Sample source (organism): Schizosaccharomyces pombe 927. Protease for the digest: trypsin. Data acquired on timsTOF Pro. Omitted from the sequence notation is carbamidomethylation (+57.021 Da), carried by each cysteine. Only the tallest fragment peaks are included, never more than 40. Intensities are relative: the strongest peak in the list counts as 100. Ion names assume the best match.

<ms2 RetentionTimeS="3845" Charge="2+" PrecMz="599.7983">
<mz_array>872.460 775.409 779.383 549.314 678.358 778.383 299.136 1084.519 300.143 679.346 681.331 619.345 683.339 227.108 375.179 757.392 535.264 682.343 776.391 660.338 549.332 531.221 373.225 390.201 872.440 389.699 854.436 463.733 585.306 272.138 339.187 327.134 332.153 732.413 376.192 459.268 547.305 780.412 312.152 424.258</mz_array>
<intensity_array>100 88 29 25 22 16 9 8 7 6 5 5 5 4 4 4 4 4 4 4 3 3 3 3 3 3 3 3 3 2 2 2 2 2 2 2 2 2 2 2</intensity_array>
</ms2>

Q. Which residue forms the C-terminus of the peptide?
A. Arginine (R)

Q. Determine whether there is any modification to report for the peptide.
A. None to report.

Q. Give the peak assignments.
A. 549.314 = y_4 | 678.358 = y_5 +E | 775.409 = y_6 +P | 872.460 = y_7 +P | 327.134 = b_2 +YY | 272.138 = y_2-NH3 | 757.392 = y_6-H2O | 299.136 = a_2 | 390.201 = EFL internal

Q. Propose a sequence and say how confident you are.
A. YYPPEFLNR
Probability correct: 0.99
Lower-ranked matches: none found

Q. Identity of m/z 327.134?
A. The signal at m/z 327.134 corresponds to b_2, namely the first 2 residues (YY), charge 1+.